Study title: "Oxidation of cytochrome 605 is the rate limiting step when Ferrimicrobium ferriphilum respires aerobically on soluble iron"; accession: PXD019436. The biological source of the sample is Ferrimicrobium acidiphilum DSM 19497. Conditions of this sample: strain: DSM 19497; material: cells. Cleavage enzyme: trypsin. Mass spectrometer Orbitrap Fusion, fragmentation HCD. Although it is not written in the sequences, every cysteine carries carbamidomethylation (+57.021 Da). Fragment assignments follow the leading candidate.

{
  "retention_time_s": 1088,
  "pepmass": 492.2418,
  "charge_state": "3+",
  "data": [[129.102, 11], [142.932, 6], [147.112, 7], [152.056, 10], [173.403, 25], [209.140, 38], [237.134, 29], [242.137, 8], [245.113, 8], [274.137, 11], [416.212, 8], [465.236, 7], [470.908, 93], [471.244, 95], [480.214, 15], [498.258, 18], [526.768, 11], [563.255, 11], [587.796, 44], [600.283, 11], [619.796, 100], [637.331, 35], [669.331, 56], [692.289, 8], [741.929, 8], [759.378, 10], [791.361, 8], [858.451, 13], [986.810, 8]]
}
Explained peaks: {"y1-H2O": 129.102, "y1": 147.112, "a2": 209.140, "b2": 237.134, "y4-CH4SO": 416.212, "p-CH4SO³⁺": 470.908, "p-CH4SO³⁺ isotope": 471.244, "y4": 480.214, "b8²⁺": 498.258, "b9²⁺": 526.768, "y9²⁺": 563.255, "y10-CH4SO²⁺": 587.796, "b10²⁺": 600.283, "y10²⁺": 619.796, "y11-CH4SO²⁺": 637.331, "y11²⁺": 669.331, "y6": 692.289, "y7-CH4SO": 791.361}
Best candidate: HVLNRYPDGM(ox)EK
Chance of being right: 0.99
Other possibilities: n/a
Mods: oxidation on M10
Elemental formula: C63H99N19O20S
Theoretical neutral mass: 1473.7034 Da
Precursor error: +0.1 ppm
Matched intensity: 84%
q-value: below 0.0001
Protein match: NADH-quinone oxidoreductase subunit I (nqo9, A0A0D8FXH4)
Residues: 41-52
Neutral mass: 1473.704 Da
Residues whose order the peaks leave open: N4-Y6, P7-D8